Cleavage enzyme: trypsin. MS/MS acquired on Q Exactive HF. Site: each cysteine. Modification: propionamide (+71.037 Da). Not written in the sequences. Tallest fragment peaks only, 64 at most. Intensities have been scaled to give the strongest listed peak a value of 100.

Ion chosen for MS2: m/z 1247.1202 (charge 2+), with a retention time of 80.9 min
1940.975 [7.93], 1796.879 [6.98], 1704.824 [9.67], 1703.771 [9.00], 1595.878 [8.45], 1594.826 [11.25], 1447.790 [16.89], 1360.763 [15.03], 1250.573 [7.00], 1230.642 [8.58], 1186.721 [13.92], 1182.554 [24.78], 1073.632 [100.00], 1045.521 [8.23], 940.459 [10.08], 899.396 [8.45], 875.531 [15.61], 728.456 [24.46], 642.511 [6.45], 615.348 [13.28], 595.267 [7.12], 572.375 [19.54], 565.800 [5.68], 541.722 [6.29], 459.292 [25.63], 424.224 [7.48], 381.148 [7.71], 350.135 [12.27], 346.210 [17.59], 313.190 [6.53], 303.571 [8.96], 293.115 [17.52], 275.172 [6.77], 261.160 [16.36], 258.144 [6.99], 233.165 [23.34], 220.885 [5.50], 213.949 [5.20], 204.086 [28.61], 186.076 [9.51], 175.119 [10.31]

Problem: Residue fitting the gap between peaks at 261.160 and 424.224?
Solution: The peaks are 163.064 apart, matching tyrosine (Y) with residue mass 163.063.

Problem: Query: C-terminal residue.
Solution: It is lysine (K).

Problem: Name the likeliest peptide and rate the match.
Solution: FIYEGSSDFSCLPTFGVILAQK
Certainty: 99%

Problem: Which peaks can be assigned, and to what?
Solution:
* 233.165 = a2
* 258.144 = y2-NH3
* 261.160 = b2
* 275.172 = y2
* 293.115 = internal YE
* 346.210 = y3
* 350.135 = internal YEG
* 424.224 = b3
* 459.292 = y4
* 572.375 = y5
* 615.348 = internal PTFGVI
* 728.456 = y7
* 875.531 = y8
* 1073.632 = y10
* 1186.721 = y11
* 1360.763 = y12
* 1447.790 = y13
* 1940.975 = y18

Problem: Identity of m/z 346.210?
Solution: m/z 346.210: y3, the last 3 residues (AQK), charge 1+.